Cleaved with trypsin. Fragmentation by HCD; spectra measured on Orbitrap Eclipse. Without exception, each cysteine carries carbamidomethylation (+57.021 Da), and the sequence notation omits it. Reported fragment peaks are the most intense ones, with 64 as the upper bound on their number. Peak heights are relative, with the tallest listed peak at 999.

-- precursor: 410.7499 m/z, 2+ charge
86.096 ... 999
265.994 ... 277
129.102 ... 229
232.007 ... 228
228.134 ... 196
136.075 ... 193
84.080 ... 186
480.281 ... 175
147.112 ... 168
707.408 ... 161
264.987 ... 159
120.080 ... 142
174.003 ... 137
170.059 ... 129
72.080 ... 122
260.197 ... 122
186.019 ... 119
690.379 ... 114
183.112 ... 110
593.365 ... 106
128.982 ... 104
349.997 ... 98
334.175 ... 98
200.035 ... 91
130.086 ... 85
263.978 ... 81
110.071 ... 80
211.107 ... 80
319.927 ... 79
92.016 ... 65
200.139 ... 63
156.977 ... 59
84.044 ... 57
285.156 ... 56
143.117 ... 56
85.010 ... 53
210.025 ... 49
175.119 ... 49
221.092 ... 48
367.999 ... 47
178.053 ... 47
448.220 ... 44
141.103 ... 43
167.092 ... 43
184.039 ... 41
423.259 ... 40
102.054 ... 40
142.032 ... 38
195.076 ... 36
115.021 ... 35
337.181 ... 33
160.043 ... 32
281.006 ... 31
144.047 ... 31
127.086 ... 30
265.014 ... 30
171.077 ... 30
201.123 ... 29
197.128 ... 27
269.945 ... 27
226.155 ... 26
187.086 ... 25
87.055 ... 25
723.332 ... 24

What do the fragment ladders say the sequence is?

The precursor at m/z 410.7499 with charge 2+ has a neutral mass of 819.485 Da.

The y series goes from the C-terminus, and its starting value is water plus a proton (19.018):
y1 147.112: +128.094 = K
y2 260.197: +113.085 = L/I
y3 423.259: +163.062 = Y
y4 480.281: +57.022 = G
y5 593.365: +113.084 = L/I
y6 707.408: +114.043 = N
Beyond the last y ion, up to the whole peptide (MH+): 113.08 = L/I

Peptide: LNIGYIK | calculated mass: 819.485 Da. The steps do not tell L from I, so the letters chosen there are not shown by the ladders.

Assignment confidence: 0.99
Labelled peaks: 84.08 [immonium K-NH3], 86.10 [immonium L/I], 87.06 [immonium N], 129.10 [y1-H2O], 130.09 [y1-NH3], 136.08 [immonium Y], 147.11 [y1], 200.14 [a2], 211.11 [b2-NH3], 228.13 [b2], 260.20 [y2], 285.16 [internal NIG], 334.18 [internal IGY], 423.26 [y3], 448.22 [internal NIGY], 480.28 [y4], 593.37 [y5], 690.38 [y6-NH3], 707.41 [y6]